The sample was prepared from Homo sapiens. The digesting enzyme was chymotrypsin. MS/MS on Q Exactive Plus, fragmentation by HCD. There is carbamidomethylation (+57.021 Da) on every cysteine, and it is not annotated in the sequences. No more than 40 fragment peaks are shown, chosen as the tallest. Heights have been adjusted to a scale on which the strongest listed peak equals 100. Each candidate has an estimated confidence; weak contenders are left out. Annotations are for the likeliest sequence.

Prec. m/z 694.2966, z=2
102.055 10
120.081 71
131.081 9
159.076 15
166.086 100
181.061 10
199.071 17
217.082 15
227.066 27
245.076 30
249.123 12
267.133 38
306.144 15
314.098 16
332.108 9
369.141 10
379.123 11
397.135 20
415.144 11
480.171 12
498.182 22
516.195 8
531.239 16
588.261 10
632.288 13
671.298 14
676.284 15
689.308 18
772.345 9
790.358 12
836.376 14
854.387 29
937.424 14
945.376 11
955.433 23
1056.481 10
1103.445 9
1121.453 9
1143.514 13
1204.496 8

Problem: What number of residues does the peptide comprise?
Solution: Length: 13 residues.

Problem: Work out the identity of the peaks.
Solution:
102.055: a1
120.081: immonium F
131.081: internal TG-CO
159.076: internal TG
166.086: y1
217.082: a2
227.066: b2-H2O
245.076: b2
249.123: y2-H2O
267.133: y2
306.144: y3-H2O
314.098: b3-H2O
332.108: b3
415.144: b4-H2O
516.195: b5-H2O
836.376: y8-H2O
854.387: y8
937.424: y9-H2O
945.376: b9-H2O
955.433: y9
1056.481: y10
1103.445: b11-H2O
1121.453: b11
1143.514: y11
1204.496: b12-H2O

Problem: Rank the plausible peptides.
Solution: EDSTTGKEDTGTF, confident, 99%

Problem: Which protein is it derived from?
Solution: Thioredoxin reductase 2, mitochondrial (TXNRD2, Q9NNW7), residues 297 to 309.

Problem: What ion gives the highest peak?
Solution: The peak at m/z 166.086 comes from y1, that is, the last residue (F), charge 1+.